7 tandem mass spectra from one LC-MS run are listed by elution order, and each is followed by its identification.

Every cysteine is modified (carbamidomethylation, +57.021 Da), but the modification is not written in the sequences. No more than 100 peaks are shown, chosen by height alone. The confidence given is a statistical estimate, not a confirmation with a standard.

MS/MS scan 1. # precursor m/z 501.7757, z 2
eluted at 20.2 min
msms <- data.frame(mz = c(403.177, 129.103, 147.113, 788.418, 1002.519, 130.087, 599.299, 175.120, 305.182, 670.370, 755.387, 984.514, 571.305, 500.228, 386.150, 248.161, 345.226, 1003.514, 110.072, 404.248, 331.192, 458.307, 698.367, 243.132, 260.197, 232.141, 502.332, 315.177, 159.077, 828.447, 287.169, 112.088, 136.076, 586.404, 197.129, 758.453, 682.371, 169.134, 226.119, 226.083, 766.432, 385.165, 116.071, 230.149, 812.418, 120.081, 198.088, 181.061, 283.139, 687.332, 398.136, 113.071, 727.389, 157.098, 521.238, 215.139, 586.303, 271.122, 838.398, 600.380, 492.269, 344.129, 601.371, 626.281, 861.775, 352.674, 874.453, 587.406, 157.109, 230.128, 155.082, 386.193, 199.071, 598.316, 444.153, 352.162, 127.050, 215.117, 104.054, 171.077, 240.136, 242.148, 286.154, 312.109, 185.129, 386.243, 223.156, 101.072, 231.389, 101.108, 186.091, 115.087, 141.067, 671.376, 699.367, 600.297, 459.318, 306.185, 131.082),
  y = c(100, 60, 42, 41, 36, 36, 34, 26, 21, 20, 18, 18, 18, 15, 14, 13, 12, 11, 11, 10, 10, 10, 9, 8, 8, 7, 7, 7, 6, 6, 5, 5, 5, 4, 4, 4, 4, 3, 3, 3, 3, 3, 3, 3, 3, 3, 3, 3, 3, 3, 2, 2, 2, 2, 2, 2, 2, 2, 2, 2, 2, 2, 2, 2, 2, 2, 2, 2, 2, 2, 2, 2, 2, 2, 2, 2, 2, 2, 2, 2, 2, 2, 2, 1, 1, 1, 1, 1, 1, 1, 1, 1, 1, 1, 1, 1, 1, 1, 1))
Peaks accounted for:
y1	147.113
y2	248.161
y3	305.182
y4	404.248
b3	403.177
b5	599.299
b6	698.367
b7	755.387
y1-H2O	129.103
y1-NH3	130.087
y2-H2O	230.149
y3-H2O	287.169
y4-H2O	386.243
b2-NH3	271.122
b3-H2O	385.165
b3-NH3	386.150
a5	571.305
a6	670.370
a7	727.389
int GT-CO	131.082
int GT-H2O	141.067
int VG	157.098
int GT	159.077
int PV-CO	169.134
int PV	197.129
int MDP	344.129
immonium K	101.108
immonium M	104.054
immonium R-NH3	112.088
y3 isotope	306.185
b5 isotope	600.297
a6 isotope	671.376
b6 isotope	699.367
First choice: RMDPVVGTK (confident)
Elemental formula: C42H75N13O13S
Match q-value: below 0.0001
Probably mixed in: QDGDKIIGR/2 at m/z 501.27, with y1 175.120, y2 232.141, y3 345.226, y4 458.307, y5 586.404, y7 758.453

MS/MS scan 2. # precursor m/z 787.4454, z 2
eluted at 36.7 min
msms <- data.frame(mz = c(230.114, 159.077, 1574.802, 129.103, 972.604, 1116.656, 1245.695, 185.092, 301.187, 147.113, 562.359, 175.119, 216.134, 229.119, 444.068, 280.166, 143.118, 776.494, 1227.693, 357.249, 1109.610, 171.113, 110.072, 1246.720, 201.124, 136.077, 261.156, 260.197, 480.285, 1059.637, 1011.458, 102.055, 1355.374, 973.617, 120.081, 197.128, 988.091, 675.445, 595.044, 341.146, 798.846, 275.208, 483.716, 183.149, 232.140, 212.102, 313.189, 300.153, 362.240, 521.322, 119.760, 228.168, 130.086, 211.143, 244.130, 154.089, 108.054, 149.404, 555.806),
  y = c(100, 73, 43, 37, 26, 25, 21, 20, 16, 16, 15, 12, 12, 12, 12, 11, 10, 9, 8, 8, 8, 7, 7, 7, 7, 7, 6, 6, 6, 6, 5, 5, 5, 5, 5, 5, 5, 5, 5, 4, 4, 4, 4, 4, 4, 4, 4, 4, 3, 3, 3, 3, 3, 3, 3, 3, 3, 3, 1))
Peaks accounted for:
y1	147.113
y2	275.208
y3	362.240
y5	562.359
y6	675.445
y7	776.494
y9	972.604
y10	1059.637
y11	1116.656
y12	1245.695
b2	159.077
b3	230.114
y1-H2O	129.103
y1-NH3	130.086
y10-H2O++	521.322
y12-H2O	1227.693
b3-H2O	212.102
int AV-CO	143.118
int AV	171.113
int SP	185.092
int PV	197.128
int VT	201.124
int SK	216.134
int VE	229.119
int AVE	300.153
immonium E	102.055
First choice: TGAVEGSPVTLSLSKK (confident)
Elemental formula: C68H120N18O24
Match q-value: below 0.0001

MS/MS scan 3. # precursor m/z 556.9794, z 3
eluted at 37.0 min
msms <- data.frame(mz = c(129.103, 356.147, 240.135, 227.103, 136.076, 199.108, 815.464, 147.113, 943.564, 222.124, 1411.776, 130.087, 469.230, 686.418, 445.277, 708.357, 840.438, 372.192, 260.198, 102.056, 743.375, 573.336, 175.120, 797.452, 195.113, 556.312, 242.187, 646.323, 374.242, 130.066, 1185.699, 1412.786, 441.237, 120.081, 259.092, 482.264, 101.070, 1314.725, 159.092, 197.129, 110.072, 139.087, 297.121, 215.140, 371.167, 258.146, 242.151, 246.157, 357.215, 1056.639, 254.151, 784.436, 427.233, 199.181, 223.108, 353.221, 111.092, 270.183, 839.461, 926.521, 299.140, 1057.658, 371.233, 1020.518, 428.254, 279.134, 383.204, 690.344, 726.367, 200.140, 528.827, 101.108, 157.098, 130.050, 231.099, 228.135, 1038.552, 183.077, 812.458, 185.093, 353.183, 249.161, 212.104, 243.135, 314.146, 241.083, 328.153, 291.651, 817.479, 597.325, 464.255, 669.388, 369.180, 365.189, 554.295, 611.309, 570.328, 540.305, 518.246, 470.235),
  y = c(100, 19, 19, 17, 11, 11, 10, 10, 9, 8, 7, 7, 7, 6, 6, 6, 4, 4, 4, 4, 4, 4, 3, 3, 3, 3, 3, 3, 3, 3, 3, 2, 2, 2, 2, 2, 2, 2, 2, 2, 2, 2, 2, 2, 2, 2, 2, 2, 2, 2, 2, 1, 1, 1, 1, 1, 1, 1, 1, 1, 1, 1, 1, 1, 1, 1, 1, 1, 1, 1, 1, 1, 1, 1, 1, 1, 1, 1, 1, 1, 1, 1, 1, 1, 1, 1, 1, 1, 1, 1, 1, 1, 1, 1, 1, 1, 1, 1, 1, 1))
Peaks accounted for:
y1	147.113
y2	260.198
y3	374.242
y4	445.277
y5	573.336
y6	686.418
y7	815.464
y8	943.564
y9	1056.639
y9++	528.827
y10	1185.699
y11	1314.725
y12	1411.776
b2	258.146
b6	726.367
y1-H2O	129.103
y1-NH3	130.087
y2-H2O	242.187
y3-NH3	357.215
y4-NH3	428.254
y6-NH3	669.388
y7-H2O	797.452
y8-NH3	926.521
b2-H2O	240.135
b6-H2O	708.357
a1	102.056
int QAN	314.146
int PEE	356.147
int LQAN	427.233
int PEEL	469.230
int PEELK	597.325
immonium Q	101.070
immonium K	101.108
int PEEL isotope	470.235
y12 isotope	1412.786
First choice: EKPEELKELQANLK (confident)
Elemental formula: C73H125N19O25
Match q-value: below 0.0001

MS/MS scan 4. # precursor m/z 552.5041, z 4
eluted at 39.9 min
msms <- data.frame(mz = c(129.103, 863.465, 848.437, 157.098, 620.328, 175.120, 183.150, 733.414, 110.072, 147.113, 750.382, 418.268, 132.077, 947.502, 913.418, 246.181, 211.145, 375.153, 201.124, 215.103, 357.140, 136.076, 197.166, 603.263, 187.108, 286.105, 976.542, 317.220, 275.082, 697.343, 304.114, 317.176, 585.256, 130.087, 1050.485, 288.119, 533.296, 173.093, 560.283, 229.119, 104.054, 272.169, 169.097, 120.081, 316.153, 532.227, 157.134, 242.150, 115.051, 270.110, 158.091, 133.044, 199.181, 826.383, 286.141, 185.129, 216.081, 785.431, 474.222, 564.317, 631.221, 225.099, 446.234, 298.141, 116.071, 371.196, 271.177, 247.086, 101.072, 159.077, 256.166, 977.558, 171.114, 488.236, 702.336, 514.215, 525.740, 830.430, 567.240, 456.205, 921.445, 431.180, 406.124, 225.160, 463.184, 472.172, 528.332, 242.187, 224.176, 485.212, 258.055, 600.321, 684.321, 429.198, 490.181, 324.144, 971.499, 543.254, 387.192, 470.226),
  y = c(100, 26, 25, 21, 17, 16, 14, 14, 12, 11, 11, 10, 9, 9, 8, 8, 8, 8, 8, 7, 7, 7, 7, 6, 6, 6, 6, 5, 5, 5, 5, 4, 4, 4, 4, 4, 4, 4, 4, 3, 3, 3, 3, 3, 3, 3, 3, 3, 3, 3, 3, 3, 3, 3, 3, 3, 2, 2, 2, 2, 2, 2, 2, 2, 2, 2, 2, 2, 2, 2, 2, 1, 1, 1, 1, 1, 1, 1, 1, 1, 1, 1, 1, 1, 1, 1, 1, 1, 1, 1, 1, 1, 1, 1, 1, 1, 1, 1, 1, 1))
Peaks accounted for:
y1	175.120
y4	446.234
y5	560.283
y6	697.343
y7	826.383
y8	913.418
y9	1050.485
y9++	525.740
b2	275.082
b3	406.124
y1-NH3	158.091
y5-NH3	543.254
b2-NH3	258.055
a2	247.086
immonium Q	101.072
immonium M	104.054
immonium H	110.072
immonium C(cam)	133.044
First choice: NCMPIIQNWHSEHNGVDR (probable)
Elemental formula: C92H139N31O29S2
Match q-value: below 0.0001
Probably mixed in: GVVDLSDTAVK/2 at m/z 552.30, with y1 147.113, b2 157.098, y2 246.181, b3 256.166, y3 317.220, b4 371.196, y4 418.268, y5 533.296, y6 620.328, y7 733.414, y8 848.437

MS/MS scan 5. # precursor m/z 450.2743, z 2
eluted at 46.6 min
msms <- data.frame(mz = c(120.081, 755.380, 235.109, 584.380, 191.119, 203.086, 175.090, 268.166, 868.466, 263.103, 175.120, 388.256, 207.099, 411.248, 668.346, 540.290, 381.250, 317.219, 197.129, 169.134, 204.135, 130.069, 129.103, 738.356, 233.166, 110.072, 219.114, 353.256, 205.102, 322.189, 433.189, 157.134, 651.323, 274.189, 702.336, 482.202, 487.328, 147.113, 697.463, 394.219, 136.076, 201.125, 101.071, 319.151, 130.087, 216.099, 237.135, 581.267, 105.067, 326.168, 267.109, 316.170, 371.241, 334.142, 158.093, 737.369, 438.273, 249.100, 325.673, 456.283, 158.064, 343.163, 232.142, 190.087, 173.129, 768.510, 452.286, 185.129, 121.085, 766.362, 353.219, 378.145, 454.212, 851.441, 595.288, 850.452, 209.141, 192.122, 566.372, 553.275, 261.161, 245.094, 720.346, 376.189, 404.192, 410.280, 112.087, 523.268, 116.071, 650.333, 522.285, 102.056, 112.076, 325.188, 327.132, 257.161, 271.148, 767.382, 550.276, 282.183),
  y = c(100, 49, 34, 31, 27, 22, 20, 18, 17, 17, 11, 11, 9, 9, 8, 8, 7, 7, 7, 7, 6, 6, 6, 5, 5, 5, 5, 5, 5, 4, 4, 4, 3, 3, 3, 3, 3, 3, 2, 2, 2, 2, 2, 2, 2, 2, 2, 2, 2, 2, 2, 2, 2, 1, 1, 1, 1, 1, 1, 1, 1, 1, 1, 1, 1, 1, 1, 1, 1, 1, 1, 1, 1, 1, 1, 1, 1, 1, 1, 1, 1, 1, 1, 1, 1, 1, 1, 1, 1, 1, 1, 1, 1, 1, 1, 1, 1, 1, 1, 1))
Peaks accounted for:
y1	147.113
y2	204.135
y3	317.219
y4	388.256
y5	487.328
y6	584.380
y7	697.463
b2	203.086
b3	316.170
y1-H2O	129.103
y1-NH3	130.087
a2	175.090
int PVA	268.166
int AIP	282.183
int AIPV	381.250
int PVALG	438.273
First choice: MAIPVALGK (confident)
Elemental formula: C41H74N10O10S
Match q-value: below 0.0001
Probably mixed in: AFDFLSQEHVR/3 at m/z 450.23, with y1 175.120, b2 219.114, y2 274.189, b3 334.142, y3 411.248, y4 540.290, y5 668.346, y6 755.380, y7 868.466

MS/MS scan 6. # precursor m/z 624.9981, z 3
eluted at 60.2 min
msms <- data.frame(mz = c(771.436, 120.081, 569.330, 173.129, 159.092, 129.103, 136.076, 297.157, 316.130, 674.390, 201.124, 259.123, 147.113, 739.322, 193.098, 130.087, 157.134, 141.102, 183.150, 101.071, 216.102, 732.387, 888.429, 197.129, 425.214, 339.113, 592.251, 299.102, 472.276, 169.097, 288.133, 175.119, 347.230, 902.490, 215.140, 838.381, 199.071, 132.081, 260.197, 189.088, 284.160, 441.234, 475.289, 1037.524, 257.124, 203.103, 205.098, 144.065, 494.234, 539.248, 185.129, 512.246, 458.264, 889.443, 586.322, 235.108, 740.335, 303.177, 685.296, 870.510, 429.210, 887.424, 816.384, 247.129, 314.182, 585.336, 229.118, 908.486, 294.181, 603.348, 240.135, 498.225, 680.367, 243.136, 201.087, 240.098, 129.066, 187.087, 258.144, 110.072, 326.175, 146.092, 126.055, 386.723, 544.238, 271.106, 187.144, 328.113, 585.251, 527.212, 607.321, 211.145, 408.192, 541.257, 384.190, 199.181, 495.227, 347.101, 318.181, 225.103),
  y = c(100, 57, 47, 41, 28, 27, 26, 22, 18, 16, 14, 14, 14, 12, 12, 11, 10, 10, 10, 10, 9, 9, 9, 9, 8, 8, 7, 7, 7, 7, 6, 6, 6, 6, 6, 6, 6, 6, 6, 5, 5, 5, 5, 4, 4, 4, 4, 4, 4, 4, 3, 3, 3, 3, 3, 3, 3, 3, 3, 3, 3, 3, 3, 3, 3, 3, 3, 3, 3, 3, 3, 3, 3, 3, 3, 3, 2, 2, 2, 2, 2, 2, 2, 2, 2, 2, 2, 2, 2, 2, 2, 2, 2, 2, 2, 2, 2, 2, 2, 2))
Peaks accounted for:
y1	147.113
y2	260.197
y3	347.230
y4	475.289
y5	603.348
y6	674.390
y7	771.436
y8	870.510
b2	316.130
b3	429.210
b4	544.238
y1-H2O	129.103
y1-NH3	130.087
y4-NH3	458.264
y5-H2O	585.336
y5-NH3	586.322
a2	288.133
int PAQ	297.157
int PAQQ	425.214
int PAQQS	512.246
immonium Q	101.071
immonium W	159.092
First choice: WEIDGTSLTVPAQQSLK (confident)
Elemental formula: C83H133N21O28
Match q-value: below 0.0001

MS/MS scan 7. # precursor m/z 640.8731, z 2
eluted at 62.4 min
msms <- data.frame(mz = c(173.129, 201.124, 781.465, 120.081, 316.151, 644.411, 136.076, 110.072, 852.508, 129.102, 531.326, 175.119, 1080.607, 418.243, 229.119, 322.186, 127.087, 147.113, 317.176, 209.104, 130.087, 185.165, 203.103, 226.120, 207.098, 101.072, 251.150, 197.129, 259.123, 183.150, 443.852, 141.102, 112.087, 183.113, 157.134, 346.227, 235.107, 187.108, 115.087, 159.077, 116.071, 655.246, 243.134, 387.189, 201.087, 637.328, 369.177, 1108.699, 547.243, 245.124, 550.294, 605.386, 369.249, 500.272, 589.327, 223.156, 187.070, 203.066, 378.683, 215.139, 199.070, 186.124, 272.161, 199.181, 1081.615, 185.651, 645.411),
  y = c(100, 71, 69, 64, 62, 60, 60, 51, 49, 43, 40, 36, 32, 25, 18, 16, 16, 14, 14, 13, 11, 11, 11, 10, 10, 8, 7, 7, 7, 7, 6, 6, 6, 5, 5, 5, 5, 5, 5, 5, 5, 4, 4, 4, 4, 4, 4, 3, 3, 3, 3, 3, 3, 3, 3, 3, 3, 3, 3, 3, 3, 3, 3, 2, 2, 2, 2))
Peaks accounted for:
y1	175.119
y4	418.243
y5	531.326
y6	644.411
y7	781.465
y8	852.508
b2	201.124
b3	316.151
b5	500.272
b6	637.328
y2-NH3	245.124
b2-H2O	183.113
a2	173.129
int VS	187.108
int AH	209.104
int HL-CO	223.156
int ID	229.119
int HL	251.150
int IAH	322.186
immonium H	110.072
immonium R-NH3	112.087
y6 isotope	645.411
First choice: SIDIAHLLGVSR (confident)
Elemental formula: C56H97N17O17
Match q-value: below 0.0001

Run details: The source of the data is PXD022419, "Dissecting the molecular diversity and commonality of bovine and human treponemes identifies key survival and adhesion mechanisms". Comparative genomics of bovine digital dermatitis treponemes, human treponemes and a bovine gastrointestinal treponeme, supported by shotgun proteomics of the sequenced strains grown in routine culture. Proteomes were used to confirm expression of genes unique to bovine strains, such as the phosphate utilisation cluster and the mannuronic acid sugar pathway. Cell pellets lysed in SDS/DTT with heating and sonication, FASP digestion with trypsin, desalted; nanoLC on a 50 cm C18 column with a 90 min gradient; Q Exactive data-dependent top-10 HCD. Experimental condition: material: cell pellet. The protease here was trypsin. MS instrument: Q Exactive.